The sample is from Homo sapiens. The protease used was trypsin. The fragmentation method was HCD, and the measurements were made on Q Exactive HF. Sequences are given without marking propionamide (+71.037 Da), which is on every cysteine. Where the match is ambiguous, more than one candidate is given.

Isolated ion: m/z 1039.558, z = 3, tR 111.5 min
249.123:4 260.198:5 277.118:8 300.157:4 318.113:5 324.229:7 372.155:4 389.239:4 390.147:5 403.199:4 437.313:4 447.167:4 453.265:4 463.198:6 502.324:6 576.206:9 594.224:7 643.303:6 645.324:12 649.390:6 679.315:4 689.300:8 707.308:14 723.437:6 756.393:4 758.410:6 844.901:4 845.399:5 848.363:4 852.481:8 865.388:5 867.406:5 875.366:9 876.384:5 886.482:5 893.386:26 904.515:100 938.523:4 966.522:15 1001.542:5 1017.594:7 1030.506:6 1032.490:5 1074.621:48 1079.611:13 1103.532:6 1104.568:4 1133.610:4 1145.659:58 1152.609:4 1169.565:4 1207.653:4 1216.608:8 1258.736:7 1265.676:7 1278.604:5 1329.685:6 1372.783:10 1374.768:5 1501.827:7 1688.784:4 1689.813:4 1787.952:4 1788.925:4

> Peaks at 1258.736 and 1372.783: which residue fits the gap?
Delta = 114.047; match: asparagine (N) (residue mass 114.043).

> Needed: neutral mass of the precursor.
3115.652 Da = 3 × (m/z − 1.00728).

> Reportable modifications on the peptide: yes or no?
No, there is none to report.

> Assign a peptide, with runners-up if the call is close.
EFMGELWPLLLSAQENIAGIPSAFLELK
Confidence: 0.99

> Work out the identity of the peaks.
249.12 [a2] | 260.20 [y2] | 277.12 [b2] | 300.16 [int GEL] | 318.11 [int MGE] | 324.23 [int PLL] | 389.24 [y3] | 390.15 [b3-H2O] | 403.20 [int PSAF] | 437.31 [int PLLL] | 447.17 [b4-H2O] | 502.32 [y4] | 576.21 [b5-H2O] | 594.22 [b5] | 645.32 [int PSAFLE] | 649.39 [y5] | 679.32 [a6] | 689.30 [b6-H2O] | 707.31 [b6] | 865.39 [a7] | 893.39 [b7] | 904.52 [y8] | 1017.59 [y9] | 1074.62 [y10] | 1103.53 [b9] | 1145.66 [y11] | 1216.61 [b10] | 1258.74 [y12] | 1329.69 [b11] | 1372.78 [y13] | 1501.83 [y14] | 1787.95 [y17]

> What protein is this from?
Serine/arginine repetitive matrix protein 1 (SRRM1, Q8IYB3), residues 100 to 127.